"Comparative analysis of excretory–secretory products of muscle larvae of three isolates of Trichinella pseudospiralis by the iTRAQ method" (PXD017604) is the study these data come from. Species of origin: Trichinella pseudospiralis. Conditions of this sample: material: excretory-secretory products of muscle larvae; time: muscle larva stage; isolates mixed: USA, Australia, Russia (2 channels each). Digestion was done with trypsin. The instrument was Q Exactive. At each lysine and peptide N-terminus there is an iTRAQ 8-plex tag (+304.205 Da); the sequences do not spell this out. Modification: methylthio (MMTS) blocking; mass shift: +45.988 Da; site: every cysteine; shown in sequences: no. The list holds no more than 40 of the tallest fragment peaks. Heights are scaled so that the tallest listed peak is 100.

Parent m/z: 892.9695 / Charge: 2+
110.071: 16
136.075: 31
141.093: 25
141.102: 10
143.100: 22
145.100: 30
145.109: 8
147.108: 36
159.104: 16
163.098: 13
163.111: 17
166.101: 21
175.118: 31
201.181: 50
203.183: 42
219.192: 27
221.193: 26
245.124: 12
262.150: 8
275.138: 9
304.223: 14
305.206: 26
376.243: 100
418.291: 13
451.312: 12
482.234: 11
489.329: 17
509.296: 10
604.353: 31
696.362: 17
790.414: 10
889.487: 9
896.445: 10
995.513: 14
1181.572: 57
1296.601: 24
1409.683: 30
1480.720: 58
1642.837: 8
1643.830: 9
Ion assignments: y1 = 175.118; y2 = 262.150; y4 = 482.234; y6 = 696.362; y8 = 896.445; y9 = 995.513; y11 = 1181.572; y12 = 1296.601; y13 = 1409.683; b1 = 376.243; b2 = 489.329; b3 = 604.353; b5 = 790.414; b6 = 889.487; y2-NH3 = 245.124; Y immonium = 136.075
First choice: AIDGEVAETLGYSR
Probability correct: 99%
Molecular formula: C70[13C]7H125N20[15N]O27 | Calculated mass: 1783.9259 Da | Error: -0.8 ppm | Bonds covered: 9 of 13 | Precursor neutral mass: 1783.924 Da | Peptide ends: one end was not made by the enzyme